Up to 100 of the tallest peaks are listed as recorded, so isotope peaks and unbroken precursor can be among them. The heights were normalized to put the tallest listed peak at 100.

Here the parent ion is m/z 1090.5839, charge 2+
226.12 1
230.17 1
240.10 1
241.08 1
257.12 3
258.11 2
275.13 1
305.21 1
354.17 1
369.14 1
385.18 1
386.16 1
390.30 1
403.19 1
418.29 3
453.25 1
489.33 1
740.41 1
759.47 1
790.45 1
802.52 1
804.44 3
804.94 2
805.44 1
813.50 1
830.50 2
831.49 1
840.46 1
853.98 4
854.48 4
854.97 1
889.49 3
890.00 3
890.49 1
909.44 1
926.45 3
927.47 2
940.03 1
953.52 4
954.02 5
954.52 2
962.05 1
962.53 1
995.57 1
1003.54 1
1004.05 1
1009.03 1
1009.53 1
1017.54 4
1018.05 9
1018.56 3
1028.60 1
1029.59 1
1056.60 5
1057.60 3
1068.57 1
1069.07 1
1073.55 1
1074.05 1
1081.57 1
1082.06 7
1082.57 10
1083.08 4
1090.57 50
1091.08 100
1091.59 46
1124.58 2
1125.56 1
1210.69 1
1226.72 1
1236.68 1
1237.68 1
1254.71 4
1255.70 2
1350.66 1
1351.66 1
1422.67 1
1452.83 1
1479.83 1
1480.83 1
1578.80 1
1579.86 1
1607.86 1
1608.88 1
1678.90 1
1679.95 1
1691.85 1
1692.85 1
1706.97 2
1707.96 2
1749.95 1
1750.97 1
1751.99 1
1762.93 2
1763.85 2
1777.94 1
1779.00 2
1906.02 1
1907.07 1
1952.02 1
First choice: [TMTpro]-LANRAPEPTPQQVAQQQ
Confidence in the match: 99%
Mods: a TMTpro tag on the N-terminus; Formula: C87[13C]7H155N27[15N]2O30; Mass error: -6.3 ppm; Backbone bonds with an ion: 12 of 16; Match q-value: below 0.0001; Protein match: Chromodomain-helicase-DNA-binding protein 4 (CHD4, Q14839); Location: 1896-1912; Protein's organism: Homo sapiens; Residues whose order the peaks leave open: N3-R4, P6-E7, P8-T9, P10-Q11
Interpreted peaks: {"275.13": "y2", "403.19": "y3", "926.45": "y8", "1124.58": "y10", "1350.66": "y12", "1691.85": "y15", "418.29": "b1", "489.33": "b2", "759.47": "b4", "830.50": "b5", "1056.60": "b7", "1254.71": "b9", "1479.83": "b11", "740.41": "b11++", "1607.86": "b12", "804.44": "b12++", "1706.97": "b13", "853.98": "b13++", "889.49": "b14++", "1906.02": "b15", "953.52": "b15++", "1017.54": "b16++", "257.12": "y2-H2O", "258.11": "y2-NH3", "385.18": "y3-H2O", "386.16": "y3-NH3", "909.44": "y8-NH3", "813.50": "b5-NH3", "1236.68": "b9-H2O", "1237.68": "b9-NH3", "1009.03": "b16-NH3++", "390.30": "a1", "802.52": "a5", "1081.57": "p-H2O++", "1082.06": "p-NH3++", "226.12": "internal-PQ", "354.17": "internal-PQQ", "305.21": "whole tag", "804.94": "b12++ isotope", "854.48": "b13++ isotope", "890.00": "b14++ isotope", "954.02": "b15++ isotope", "954.52": "b15++ 2nd isotope", "1009.53": "b16-NH3++ isotope", "1057.60": "b7 isotope", "1082.57": "p-NH3++ isotope", "1083.08": "p-NH3++ 2nd isotope", "1351.66": "y12 isotope", "1480.83": "b11 isotope", "1608.88": "b12 isotope", "1692.85": "y15 isotope", "1707.96": "b13 isotope"}

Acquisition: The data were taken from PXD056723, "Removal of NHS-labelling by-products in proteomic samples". Organisms in this study: Homo sapiens and Bos taurus. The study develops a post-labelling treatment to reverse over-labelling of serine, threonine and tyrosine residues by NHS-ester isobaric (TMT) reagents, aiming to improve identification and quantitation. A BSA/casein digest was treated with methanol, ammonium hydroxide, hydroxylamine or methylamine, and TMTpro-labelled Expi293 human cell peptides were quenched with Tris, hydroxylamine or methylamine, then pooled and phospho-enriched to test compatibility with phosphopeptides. Sample details: strain: Expi293; material: cell line tryptic peptides; treatment: Tris quench. Protein digestion was performed with trypsin. Fragment spectra were generated by HCD and measured on Orbitrap Ascend.